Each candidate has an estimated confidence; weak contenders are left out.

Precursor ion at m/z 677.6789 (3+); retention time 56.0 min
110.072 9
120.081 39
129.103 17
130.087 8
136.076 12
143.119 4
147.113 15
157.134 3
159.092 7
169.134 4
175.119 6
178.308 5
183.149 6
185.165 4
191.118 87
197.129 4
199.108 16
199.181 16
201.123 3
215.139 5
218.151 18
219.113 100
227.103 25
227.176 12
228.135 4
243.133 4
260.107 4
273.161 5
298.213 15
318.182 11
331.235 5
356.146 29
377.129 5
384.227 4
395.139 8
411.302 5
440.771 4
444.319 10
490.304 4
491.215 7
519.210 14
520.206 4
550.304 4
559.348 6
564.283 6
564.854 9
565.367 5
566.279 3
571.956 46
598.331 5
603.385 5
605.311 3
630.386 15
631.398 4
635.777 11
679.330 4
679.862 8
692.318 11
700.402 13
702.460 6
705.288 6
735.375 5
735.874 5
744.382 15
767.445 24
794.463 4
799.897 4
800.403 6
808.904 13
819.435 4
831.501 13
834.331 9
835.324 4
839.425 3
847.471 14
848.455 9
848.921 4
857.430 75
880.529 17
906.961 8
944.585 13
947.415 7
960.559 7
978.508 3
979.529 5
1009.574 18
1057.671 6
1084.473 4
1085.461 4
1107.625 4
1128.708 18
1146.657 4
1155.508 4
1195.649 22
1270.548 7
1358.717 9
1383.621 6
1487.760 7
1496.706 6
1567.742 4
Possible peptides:
* AFVPEEYWELHADLLAK, 0.99
PTMs: none
Formula: C97H139N21O27
Theoretical neutral mass: 2030.0149 Da
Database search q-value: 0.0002
Order not fixed by the main ion series: A1-F2
Ions assigned: immonium H at 110.072, immonium F at 120.081, y1-H2O at 129.103, y1-NH3 at 130.087, immonium Y at 136.076, y1 at 147.113, immonium W at 159.092, internal-VP-CO at 169.134, a2 at 191.118, internal-VP at 197.129, internal-PE-CO at 199.108, y2-NH3 at 201.123, internal-EL-CO at 215.139, y2 at 218.151, b2 at 219.113, internal-PE at 227.103, internal-EL at 243.133, b3 at 318.182, y3 at 331.235, internal-PEE at 356.146, y7++ at 384.227, y8++ at 440.771, y4 at 444.319, internal-PEEY at 519.210, y5 at 559.348, y14+++ at 571.956, y10++ at 598.331, y6 at 630.386, y11++ at 679.862, b11-H2O++ at 692.318, internal-PEEYW at 705.288, y12-H2O++ at 735.375, y12-NH3++ at 735.874, y12++ at 744.382, y7 at 767.445, y13-H2O++ at 799.897, y13-H2O++ 13C at 800.403, y13++ at 808.904, internal-PEEYWE at 834.331, y14-NH3++ at 848.921, y14++ at 857.430, y8 at 880.529, y15++ at 906.961, y9 at 1009.574, y10 at 1195.649, y11 at 1358.717, y12 at 1487.760
Likely interfering peptide: LIALLEVLSQKK/2 at m/z 677.94, with b2 at 227.176, b3 at 298.213, b4 at 411.302, y4 at 490.304, y5 at 603.385, y7 at 831.501, y8 at 944.585, y9 at 1057.671, y10 at 1128.708

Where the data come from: The protease here was trypsin. How were the spectra acquired? On Orbitrap Fusion Lumos, using HCD.